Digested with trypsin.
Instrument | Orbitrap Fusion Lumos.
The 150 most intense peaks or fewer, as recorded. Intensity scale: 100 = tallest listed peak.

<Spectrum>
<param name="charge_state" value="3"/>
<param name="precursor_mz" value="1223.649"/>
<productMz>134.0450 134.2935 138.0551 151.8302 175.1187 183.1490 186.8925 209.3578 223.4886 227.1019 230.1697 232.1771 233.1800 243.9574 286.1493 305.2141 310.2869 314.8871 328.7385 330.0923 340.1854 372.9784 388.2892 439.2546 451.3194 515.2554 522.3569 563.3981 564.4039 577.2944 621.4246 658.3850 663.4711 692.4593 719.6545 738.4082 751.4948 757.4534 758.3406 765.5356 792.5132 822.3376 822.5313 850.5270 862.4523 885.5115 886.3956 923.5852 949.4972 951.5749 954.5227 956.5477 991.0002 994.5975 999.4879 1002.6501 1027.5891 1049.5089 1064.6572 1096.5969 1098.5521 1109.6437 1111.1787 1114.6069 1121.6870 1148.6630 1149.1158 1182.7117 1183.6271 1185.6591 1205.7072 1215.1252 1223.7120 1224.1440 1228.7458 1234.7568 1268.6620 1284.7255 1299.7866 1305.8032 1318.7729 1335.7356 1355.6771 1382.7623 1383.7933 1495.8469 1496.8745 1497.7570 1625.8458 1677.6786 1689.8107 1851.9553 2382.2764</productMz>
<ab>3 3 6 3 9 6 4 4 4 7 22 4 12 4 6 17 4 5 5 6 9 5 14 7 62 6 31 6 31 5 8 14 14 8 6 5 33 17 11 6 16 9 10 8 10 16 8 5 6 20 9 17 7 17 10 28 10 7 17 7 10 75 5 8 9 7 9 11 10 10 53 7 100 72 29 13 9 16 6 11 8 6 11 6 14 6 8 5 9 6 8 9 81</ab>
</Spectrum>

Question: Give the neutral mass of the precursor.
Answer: In daltons, 3667.925, from (m/z − 1.00728) × 3.

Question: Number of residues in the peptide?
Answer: Its length is 27 residues.

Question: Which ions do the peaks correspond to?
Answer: 451.32 -> y1 +K[TMTpro], 564.40 -> y2 +I, 663.47 -> y3 +V, 792.51 -> y4 +E, 1002.65 -> y6 +PL, 1228.75 -> y8 +PE, 1299.79 -> y9 +A, 1109.64 -> b5, 1335.74 -> b7 +PE, 862.45 -> b11 2+, 1851.96 -> b12 +Q, 991.00 -> b13 2+ +E, 1098.55 -> b16 2+ +TGG, 738.41 -> b9-H2O 2+, 340.19 -> EPL internal, 439.25 -> PLEV internal, 305.21 -> tag ion

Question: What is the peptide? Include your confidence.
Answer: [TMTpro]-GK[TMTpro]AEDPEGTTEQETGGSSAPEPLEVIK[TMTpro]
Probability: 99%

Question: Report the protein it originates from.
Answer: Kelch domain-containing protein 4 (Klhdc4, Q921I2), residues 360 to 386.

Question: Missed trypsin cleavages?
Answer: Missed after K2; count 1.